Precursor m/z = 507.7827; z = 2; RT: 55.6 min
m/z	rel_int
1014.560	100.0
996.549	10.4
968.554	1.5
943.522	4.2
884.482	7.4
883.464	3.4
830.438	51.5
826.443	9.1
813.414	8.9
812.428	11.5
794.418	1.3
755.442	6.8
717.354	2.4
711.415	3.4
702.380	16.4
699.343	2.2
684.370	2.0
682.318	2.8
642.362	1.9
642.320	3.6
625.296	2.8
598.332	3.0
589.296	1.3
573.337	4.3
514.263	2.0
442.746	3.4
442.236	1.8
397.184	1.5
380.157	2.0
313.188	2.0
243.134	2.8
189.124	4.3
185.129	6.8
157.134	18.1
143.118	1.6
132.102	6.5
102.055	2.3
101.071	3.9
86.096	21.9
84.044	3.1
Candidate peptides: {"ALQERLDGL": "99%"}
Chemical formula: C43H75N13O15 | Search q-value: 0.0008 | From protein: Nucleosome assembly protein 1-like 1 (NAP1L1, P55209) | Position in protein: 51-59 | Taxon: Homo sapiens | Measured neutral mass: 1013.551 Da | Stretches of unproven order: none
Marked peaks: [(84.04, "Imm-E-H2O"), (86.10, "Imm-L/I"), (101.07, "Imm-Q"), (102.06, "Imm-E"), (132.10, "y1"), (157.13, "a2"), (185.13, "b2"), (189.12, "y2"), (313.19, "b3"), (514.26, "internal ERLD"), (573.34, "y5"), (598.33, "b5"), (684.37, "y6-H2O"), (702.38, "y6"), (711.42, "b6"), (812.43, "y7-H2O"), (813.41, "y7-NH3"), (826.44, "b7"), (830.44, "y7"), (883.46, "b8"), (943.52, "y8"), (1014.56, "prec")]

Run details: Species: Homo sapiens. Conditions of this sample: run type: fraction series; strain: SK-N-MC expressing HLA-A*02:01; material: cells; health: Ewing sarcoma; treatment: untreated; extract: HLA class I peptides (bb7.2 immunoprecipitation); fraction: 10. Take into account that no protease digestion was applied to these peptides. Data acquired on Orbitrap Fusion.